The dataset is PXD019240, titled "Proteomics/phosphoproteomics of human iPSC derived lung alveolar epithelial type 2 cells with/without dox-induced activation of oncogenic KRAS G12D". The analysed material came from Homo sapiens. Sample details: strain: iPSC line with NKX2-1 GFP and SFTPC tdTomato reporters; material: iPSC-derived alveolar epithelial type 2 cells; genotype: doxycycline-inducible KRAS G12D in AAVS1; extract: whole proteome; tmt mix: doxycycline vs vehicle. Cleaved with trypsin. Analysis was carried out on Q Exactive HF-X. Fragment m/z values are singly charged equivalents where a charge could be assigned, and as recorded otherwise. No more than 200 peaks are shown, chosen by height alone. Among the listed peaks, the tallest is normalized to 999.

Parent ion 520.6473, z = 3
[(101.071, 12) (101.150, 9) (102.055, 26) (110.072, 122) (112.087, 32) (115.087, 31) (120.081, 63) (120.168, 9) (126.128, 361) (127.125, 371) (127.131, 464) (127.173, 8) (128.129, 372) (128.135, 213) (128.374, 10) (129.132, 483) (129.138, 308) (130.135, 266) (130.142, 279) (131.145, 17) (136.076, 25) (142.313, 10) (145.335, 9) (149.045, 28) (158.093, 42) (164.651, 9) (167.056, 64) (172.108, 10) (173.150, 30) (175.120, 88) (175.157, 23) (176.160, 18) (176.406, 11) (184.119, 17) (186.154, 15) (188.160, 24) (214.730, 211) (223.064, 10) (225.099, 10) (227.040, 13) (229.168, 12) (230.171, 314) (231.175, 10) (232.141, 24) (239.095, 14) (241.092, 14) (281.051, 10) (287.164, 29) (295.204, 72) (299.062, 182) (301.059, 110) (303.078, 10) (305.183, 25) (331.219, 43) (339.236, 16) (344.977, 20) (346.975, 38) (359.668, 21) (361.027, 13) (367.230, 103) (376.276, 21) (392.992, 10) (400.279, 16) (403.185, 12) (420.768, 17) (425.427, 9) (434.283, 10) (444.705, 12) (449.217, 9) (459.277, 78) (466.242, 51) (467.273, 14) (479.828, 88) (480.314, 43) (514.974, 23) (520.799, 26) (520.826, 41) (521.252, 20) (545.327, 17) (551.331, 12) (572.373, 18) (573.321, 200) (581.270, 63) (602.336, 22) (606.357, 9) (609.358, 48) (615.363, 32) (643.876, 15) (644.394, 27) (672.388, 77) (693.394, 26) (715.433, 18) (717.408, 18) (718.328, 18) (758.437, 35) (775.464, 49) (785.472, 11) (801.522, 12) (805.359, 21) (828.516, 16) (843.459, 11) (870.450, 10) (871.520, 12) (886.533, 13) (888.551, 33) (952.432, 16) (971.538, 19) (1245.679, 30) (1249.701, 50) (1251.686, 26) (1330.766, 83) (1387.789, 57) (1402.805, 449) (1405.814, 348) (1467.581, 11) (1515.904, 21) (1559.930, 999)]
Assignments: 175.120 [y1] | 232.141 [y2] | 295.204 [y3(2+)] | 775.464 [y5] | 888.551 [y6] | 551.331 [y8(2+)] | 615.363 [y9(2+)] | 331.219 [b1] | 459.277 [b2] | 573.321 [b3] | 672.388 [b4] | 785.472 [b5] | 971.538 [b7] | 158.093 [y1-NH3] | 572.373 [y3-NH3] | 758.437 [y5-NH3] | 871.520 [y6-NH3] | 606.357 [y9-H2O(2+)] | 545.327 [a3] | 644.394 [a4] | 514.974 [precursor-NH3(3+)] | 1559.930 [precursor] | 101.071 [Q immonium] | 102.055 [E immonium] | 112.087 [R-NH3 immonium] | 230.171 [intact tag] | 126.128 [reporter ion] | 127.125 [reporter ion] | 127.131 [reporter ion] | 128.129 [reporter ion] | 128.135 [reporter ion] | 129.132 [reporter ion] | 129.138 [reporter ion] | 130.135 [reporter ion] | 130.142 [reporter ion] | 131.145 [reporter ion] | 231.175 [intact tag 13C]
Putative peptide: (+229.16)-TQNVLGEK(+229.16)GR, 99%
Mods: a TMT 6/10/11-plex tag on the N-terminus and a TMT 6/10/11-plex tag on K8 | Monoisotopic mass: 1558.9197 Da | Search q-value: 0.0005 | Protein match: Small ribosomal subunit protein uS3 (RPS3, P23396) | Residues: 55-64 | Taxon: Homo sapiens | Observed mass: 1558.920 Da